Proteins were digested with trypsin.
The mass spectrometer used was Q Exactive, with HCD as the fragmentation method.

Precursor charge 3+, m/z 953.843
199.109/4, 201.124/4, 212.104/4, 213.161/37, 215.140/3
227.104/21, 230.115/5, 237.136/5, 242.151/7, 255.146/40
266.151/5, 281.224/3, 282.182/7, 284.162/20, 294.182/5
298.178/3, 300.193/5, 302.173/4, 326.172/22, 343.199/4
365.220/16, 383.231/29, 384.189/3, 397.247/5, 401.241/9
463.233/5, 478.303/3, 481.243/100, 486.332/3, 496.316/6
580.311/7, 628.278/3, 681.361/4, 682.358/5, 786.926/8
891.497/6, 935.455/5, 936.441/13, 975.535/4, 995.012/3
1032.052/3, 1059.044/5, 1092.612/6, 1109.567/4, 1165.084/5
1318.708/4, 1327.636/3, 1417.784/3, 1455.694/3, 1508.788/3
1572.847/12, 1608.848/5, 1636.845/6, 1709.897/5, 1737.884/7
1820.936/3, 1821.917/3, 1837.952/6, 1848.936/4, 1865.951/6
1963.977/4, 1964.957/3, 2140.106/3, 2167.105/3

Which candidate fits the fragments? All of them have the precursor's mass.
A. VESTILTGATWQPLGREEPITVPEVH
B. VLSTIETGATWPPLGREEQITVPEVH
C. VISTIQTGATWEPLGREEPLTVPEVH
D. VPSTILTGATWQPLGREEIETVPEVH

Pick C, VISTIQTGATWEPLGREEPLTVPEVH.

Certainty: very high, 99%
Ions assigned:
ion	m/z
y2 +VH	255.15
y3 +E	384.19
y4 +P	481.24
y5 +V	580.31
y6 +T	681.36
y8 +PL	891.50
y14	1572.85
y14++	786.93
y17++ +TWE	995.01
y19++ +GA	1059.04
y20++ +T	1109.57
b2 +VI	213.16
b3 +S	300.19
b4 +T	401.24
y2-H2O	237.14
y4-H2O	463.23
y21-NH3++	1165.08
b3-H2O	282.18
b4-H2O	383.23
b5-H2O	496.32
internal-EP-CO	199.11
internal-IS	201.12
internal-QT-H2O	212.10
internal-TI	215.14
internal-EP	227.10
internal-QT	230.12
internal-IQ	242.15
internal-IST-H2O	284.16
internal-TVP	298.18
internal-IST	302.17
internal-VPE	326.17
internal-TIQ	343.20
internal-PLGREE	682.36